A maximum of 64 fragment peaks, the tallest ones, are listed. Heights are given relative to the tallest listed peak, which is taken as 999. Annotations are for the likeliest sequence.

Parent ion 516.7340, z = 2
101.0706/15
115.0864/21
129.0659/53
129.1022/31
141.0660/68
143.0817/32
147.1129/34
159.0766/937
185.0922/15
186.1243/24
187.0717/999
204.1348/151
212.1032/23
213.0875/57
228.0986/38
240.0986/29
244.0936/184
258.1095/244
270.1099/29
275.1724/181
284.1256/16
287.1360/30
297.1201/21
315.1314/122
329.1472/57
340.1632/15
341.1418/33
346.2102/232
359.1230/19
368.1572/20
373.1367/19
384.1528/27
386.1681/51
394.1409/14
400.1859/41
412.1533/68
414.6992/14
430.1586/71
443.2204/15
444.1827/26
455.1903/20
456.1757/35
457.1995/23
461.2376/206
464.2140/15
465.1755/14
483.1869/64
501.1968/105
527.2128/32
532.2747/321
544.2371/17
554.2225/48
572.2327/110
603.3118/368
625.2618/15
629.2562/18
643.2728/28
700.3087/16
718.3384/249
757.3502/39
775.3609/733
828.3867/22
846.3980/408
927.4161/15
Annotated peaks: y1 (147.1129) | y2 (204.1348) | y3 (275.1724) | y4 (346.2102) | y5 (461.2376) | y6 (532.2747) | y7 (603.3118) | y8 (718.3384) | y9 (775.3609) | y10 (846.3980) | b2 (187.0717) | b3 (258.1095) | b4 (315.1314) | b5 (430.1586) | b6 (501.1968) | b7 (572.2327) | y1-H2O (129.1022) | y2-H2O (186.1243) | y9-H2O (757.3502) | y10-H2O (828.3867) | y10-H2O++ (414.6992) | b3-H2O (240.0986) | b4-H2O (297.1201) | b6-H2O (483.1869) | b7-H2O (554.2225) | a2 (159.0766) | a4 (287.1360) | a7 (544.2371) | internal AG-CO (101.0706) | internal AA-CO (115.0864) | internal AG (129.0659) | internal AA (143.0817) | internal AGD (244.0936) | internal AADA (329.1472) | internal DAAD (373.1367)
Possible identities:
1. DAAGDAADAAGK (confidence 99%)
Chemical formula: C40H65N13O19 | Calculated mass: 1031.4520 Da | Precursor mass error: +1.4 ppm | Explained intensity: 88% | Cleavages seen: 10 of 11 | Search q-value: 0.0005 | Protein: Uncharacterized protein (I4F81_008190, A0ACC3C6P9)

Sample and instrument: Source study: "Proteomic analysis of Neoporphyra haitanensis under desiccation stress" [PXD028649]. The sample material stems from Pyropia haitanensis. Sample details: material: thalli; treatment: desiccation to 5% relative water content. Protease: trypsin. Which instrument and fragmentation? Orbitrap Fusion Lumos and HCD.